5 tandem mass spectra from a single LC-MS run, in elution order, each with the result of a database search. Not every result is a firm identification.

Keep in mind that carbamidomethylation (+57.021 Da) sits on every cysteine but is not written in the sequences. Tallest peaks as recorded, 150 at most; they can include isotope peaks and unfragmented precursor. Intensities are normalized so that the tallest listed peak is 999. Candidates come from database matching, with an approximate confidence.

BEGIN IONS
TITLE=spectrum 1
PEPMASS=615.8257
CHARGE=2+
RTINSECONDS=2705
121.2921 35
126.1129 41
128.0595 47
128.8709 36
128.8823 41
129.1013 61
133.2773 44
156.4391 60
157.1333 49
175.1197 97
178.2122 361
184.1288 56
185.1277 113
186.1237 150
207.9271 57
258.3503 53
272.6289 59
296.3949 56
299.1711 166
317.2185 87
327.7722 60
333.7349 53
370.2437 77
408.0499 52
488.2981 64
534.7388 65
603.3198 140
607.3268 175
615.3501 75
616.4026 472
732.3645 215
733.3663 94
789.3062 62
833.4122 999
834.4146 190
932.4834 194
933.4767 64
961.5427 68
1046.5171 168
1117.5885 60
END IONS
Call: LANVTEDAK(+114.04)R
Assignment confidence: firm
Elemental formula: C50H87N17O19 | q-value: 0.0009 | Source protein: E3 ubiquitin-protein ligase RNF213 (RNF213, Q63HN8) | Species: Homo sapiens | Precursor neutral mass: 1229.637 Da
Fragment ions:
a(2) 157.1333
y(1) 175.1197
b(2) 185.1277
b(3) 299.1711
y(3) 488.2981
y(4) 603.3198
y(5) 732.3645
y(5) isotope 733.3663
y(6) 833.4122
y(6) isotope 834.4146
y(7) 932.4834
y(8) 1046.5171

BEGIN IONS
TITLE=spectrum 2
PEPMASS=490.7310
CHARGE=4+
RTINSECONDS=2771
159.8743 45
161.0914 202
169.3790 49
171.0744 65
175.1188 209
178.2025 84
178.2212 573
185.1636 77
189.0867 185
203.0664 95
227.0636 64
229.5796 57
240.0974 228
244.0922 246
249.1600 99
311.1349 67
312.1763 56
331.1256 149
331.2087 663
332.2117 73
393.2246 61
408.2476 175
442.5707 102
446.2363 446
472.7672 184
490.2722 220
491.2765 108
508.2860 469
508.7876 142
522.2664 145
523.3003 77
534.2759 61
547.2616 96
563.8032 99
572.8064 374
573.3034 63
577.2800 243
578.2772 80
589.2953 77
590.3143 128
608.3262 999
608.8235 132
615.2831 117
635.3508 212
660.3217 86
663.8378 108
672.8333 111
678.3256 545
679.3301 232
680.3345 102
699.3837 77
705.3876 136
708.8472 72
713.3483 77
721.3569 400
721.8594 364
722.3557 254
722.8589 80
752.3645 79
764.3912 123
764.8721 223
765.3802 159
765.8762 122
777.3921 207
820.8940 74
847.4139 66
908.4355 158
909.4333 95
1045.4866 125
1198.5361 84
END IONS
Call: TSDQSPGK(+114.04)HMVTMDGVR
Assignment confidence: firm
Elemental formula: C78H130N26O29S2 | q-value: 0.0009 | Source protein: E3 ubiquitin-protein ligase RNF213 (RNF213, Q63HN8) | Species: Homo sapiens | Precursor neutral mass: 1958.895 Da
Fragment ions:
a(2) 161.0914
b(2)-H2O 171.0744
y(1) 175.1188
b(2) 189.0867
internal SDQ 331.1256
y(3) 331.2087
y(3) isotope 332.2117
y(4) 446.2363
internal PGK(+114.04)H 534.2759
y(5) 577.2800
y(6)-H2O 660.3217
y(11)++ 672.8333
y(6) 678.3256
y(6) isotope 679.3301
y(6) 2nd isotope 680.3345
y(12)++ 721.3569
y(12)++ isotope 721.8594
y(12)++ 2nd isotope 722.3557
y(12)++ 3rd isotope 722.8589
internal PGK(+114.04)HMV 764.3912
y(13)++ 764.8721
y(13)++ isotope 765.3802
y(13)++ 2nd isotope 765.8762
y(7) 777.3921
y(8) 908.4355
y(8) isotope 909.4333
y(9) 1045.4866

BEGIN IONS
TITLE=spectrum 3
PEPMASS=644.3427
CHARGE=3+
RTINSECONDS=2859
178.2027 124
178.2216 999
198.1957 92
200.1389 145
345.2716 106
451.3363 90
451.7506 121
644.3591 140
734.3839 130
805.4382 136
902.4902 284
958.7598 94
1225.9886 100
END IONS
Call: NISGK(+114.04)QSSLPAMSK(+114.04)VR
Assignment confidence: speculative
Precursor neutral mass: 1930.006 Da
Fragment ions:
a(2) 200.1389
y(7)++ 451.7506
y(5) 734.3839
y(6) 805.4382
y(7) 902.4902

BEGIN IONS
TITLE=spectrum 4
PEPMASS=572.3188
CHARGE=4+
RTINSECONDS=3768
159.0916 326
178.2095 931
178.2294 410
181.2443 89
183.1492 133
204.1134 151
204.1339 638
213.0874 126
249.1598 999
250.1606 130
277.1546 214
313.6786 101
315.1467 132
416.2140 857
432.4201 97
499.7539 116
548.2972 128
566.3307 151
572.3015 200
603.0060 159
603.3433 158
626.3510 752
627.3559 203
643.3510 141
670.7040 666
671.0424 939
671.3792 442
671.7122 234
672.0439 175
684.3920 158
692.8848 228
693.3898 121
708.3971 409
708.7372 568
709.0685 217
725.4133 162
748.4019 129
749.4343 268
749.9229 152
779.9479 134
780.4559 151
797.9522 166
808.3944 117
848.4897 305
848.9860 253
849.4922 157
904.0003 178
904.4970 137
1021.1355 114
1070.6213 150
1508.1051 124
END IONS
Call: YLWQHLK(+114.04)K(+114.04)HVVPLPDGK
Assignment confidence: good
Elemental formula: C107H164N30O26 | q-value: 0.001 | Source protein: E3 ubiquitin-protein ligase RNF213 (RNF213, Q63HN8) | Species: Homo sapiens | Precursor neutral mass: 2285.246 Da
Fragment ions:
imm W 159.0916
y(2) 204.1339
internal PD 213.0874
a(2) 249.1598
a(2) isotope 250.1606
b(2) 277.1546
y(6)++ 313.6786
internal WQ 315.1467
y(4) 416.2140
y(6) 626.3510
y(6) isotope 627.3559
y(15)+++ 670.7040
y(15)+++ isotope 671.0424
y(15)+++ 2nd isotope 671.3792
y(15)+++ 3rd isotope 671.7122
y(16)+++ 708.3971
y(16)+++ isotope 708.7372
y(16)+++ 2nd isotope 709.0685
y(7) 725.4133
y(12)++ 779.9479
y(12)++ isotope 780.4559
y(13)++ 848.4897
y(13)++ isotope 848.9860
y(13)++ 2nd isotope 849.4922
y(14)-NH3++ 904.0003
y(14)-NH3++ isotope 904.4970

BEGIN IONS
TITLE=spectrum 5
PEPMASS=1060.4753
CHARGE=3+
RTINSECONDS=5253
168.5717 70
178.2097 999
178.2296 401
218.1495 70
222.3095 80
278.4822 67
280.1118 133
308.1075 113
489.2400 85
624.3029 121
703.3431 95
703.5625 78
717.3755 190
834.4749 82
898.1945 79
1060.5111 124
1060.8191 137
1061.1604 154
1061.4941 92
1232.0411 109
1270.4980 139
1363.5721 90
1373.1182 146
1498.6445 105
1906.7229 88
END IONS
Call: CFKPALPYLDVDMMDICK(+114.04)EN(+0.98)GAYDAK
Assignment confidence: tentative
Precursor neutral mass: 3178.404 Da
Fragment ions:
y(2) 218.1495
a(2) 280.1118
b(2) 308.1075
b(8)++ 489.2400
y(6) 624.3029
b(6) 717.3755
y(20)++ 1232.0411
y(12) 1498.6445

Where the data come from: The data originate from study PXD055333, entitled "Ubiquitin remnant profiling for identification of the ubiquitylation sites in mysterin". Source species: Homo sapiens. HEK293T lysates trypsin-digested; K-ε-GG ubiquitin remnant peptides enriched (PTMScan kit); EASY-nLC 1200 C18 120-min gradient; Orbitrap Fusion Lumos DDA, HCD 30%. Sample conditions: strain: HEK293T; material: cells; genotype: mysterin RZ finger mutant (H4509A) overexpression; extract: K-ε-GG ubiquitin remnant peptide enrichment. Digest: trypsin. MS/MS on Orbitrap Fusion Lumos, fragmentation by HCD.